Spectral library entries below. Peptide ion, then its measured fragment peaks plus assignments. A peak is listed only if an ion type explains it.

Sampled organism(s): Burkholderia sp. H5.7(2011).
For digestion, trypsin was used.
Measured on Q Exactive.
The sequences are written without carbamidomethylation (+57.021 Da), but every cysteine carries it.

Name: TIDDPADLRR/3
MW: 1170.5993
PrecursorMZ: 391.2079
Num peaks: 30
86.10 213 imm L/I
112.09 23 imm R-NH3
141.10 19 internal PA-CO
158.09 15 y1-NH3
169.10 20 internal PA
175.12 144 y1
187.14 642 a2
197.13 15 b2-H2O
203.07 14 internal DD-CO
215.14 53 b2
222.66 184 y3(2+)
231.06 12 internal DD
280.17 23 y4(2+)
284.12 48 internal DPA
355.21 21 y6-H2O(2+)
355.70 79 y6-NH3(2+)
364.21 999 y6(2+)
413.21 11 y7-NH3(2+)
421.73 94 y7(2+)
427.28 13 y3-NH3
444.30 37 y3
470.73 17 y8-NH3(2+)
479.24 202 y8(2+)
535.78 33 y9(2+)
542.31 21 y4-NH3
553.31 27 internal PADLR
559.33 19 y4
613.34 32 y5-NH3
630.37 13 y5
710.40 21 y6-NH3
Est. probability: 99%

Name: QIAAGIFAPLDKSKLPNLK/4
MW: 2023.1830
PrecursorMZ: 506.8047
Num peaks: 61
141.10 34 internal AP-CO
143.08 40 internal AA
143.12 118 internal GI-CO
147.11 78 y1
169.10 34 internal AP
171.11 30 internal GI
183.15 252 internal PL-CO
191.12 117 internal FA-CO
200.10 49 internal AAG
211.14 128 internal PL
212.10 44 internal PN
214.15 128 a2
219.11 59 internal FA
224.14 37 b2-H2O
242.15 74 b2
244.13 47 internal DK
260.20 51 y2
285.19 59 a3
295.18 35 b3-H2O
296.16 108 b3-NH3
313.19 80 b3
318.18 40 internal GIF
325.19 46 internal LPN
326.17 142 internal PLD
366.21 36 b4-H2O
367.20 85 b4-NH3
391.74 34 y7-NH3(2+)
397.21 30 internal APLD
418.26 293 y11(3+)
423.24 210 b5-H2O
424.22 150 b5-NH3
426.27 31 internal SKLP
441.25 164 b5
454.26 87 y4-NH3
464.30 50 y8(2+)
471.29 380 y4
521.82 120 y9(2+)
526.34 77 a6
536.32 222 b6-H2O
541.30 25 internal PLDKS
554.33 296 b6
578.36 137 y10(2+)
584.38 90 y5
617.88 67 y11-H2O(2+)
618.39 71 y11-H2O(2+)+i
626.89 999 y11(2+)
653.89 31 y12-NH3(2+)
662.41 265 y12(2+)
669.39 35 internal PLDKSK
673.40 40 a7
683.39 97 b7-H2O
701.40 58 b7
712.47 60 y6
735.94 193 y13(2+)
782.48 92 y7-NH3
799.51 168 y7
820.99 37 y15(2+)
927.60 101 y8
1042.63 135 y9
1155.71 45 y10
1252.76 41 y11
Est. probability: 99%